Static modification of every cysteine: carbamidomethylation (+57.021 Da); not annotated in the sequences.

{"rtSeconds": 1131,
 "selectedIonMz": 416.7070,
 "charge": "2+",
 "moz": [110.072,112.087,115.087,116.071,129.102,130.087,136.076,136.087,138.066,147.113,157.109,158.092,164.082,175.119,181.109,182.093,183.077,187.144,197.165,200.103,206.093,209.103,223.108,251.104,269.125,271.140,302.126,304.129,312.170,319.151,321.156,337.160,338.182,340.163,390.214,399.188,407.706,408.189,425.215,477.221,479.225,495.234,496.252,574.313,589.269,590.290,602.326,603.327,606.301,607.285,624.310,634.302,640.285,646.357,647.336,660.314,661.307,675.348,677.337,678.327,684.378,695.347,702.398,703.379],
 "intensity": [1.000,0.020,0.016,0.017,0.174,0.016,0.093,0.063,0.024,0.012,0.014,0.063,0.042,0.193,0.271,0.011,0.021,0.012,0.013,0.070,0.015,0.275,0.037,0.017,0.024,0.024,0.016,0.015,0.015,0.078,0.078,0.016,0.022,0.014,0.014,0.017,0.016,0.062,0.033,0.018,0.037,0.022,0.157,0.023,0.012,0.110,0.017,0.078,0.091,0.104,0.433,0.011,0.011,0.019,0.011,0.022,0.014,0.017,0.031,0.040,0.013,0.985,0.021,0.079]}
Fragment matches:
* 110.072 = imm(H)
* 112.087 = imm(R-NH3)
* 136.076 = imm(Y)
* 157.109 = y1-H2O
* 158.092 = y1-NH3
* 175.119 = y1
* 181.109 = a2
* 200.103 = int(AQ)
* 209.103 = b2
* 223.108 = int(SY-CO)
* 251.104 = int(SY)
* 271.140 = int(AQA)
* 319.151 = b3-H2O
* 321.156 = y2-NH3
* 337.160 = b3
* 338.182 = y2
* 407.706 = prec-H2O^2+
* 408.189 = prec-NH3^2+
* 425.215 = y3
* 477.221 = b5-H2O
* 479.225 = y4-NH3
* 495.234 = b5
* 496.252 = y4
* 606.301 = y5-H2O
* 607.285 = y5-NH3
* 624.310 = y5
* 640.285 = b6-H2O
* 677.337 = y6-H2O
* 678.327 = y6-NH3
* 695.347 = y6
First choice: HAQASYR
Chance of being right: 99%
Molecular formula: C35H53N13O11
Monoisotopic mass: 831.3987 Da
Matched intensity: 81%
Taxon: Mus musculus

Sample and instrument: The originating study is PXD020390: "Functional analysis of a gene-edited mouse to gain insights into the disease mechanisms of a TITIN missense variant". The sample was prepared from Mus musculus. Recorded for this sample: material: heart. Proteins were subjected to digestion with trypsin. Instrument for these spectra: Q Exactive.